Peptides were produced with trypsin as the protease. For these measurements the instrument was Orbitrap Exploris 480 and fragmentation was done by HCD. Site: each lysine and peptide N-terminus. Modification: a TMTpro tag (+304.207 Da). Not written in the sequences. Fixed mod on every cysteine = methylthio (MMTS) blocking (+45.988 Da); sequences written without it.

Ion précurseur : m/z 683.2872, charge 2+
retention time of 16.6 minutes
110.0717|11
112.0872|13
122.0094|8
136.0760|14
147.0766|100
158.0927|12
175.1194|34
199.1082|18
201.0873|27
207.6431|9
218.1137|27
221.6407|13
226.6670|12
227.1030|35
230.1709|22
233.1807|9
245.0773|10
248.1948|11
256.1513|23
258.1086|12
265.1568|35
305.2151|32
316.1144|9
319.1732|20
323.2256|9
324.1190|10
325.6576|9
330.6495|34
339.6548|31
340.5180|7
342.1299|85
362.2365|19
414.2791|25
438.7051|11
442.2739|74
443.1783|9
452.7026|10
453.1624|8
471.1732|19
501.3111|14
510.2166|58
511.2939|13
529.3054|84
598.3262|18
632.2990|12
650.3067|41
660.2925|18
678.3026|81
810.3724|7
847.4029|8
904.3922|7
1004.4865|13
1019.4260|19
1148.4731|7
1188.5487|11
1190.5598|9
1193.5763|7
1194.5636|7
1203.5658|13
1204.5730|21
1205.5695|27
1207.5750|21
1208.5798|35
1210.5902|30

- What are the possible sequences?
  HSCPEDEAQ - near certain

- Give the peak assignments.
  147.0766 y1, 342.1299 PED internal, 529.3054 b2, 678.3026 b3, 442.2739 b1, 510.2166 b6²⁺, 650.3067 a3, 227.1030 PE internal, 305.2151 intact tag, 218.1137 y2, 201.0873 y2-NH3, 414.2791 a1, 1019.4260 b6, 471.1732 PEDE internal, 199.1082 PE-CO internal, 660.2925 b3-H2O, 501.3111 a2, 511.2939 b2-H2O, 110.0717 imm(H), 324.1190 PED-H2O internal, 245.0773 ED internal, 452.7026 b5²⁺, 316.1144 DEA internal, 904.3922 b5, 1148.4731 b7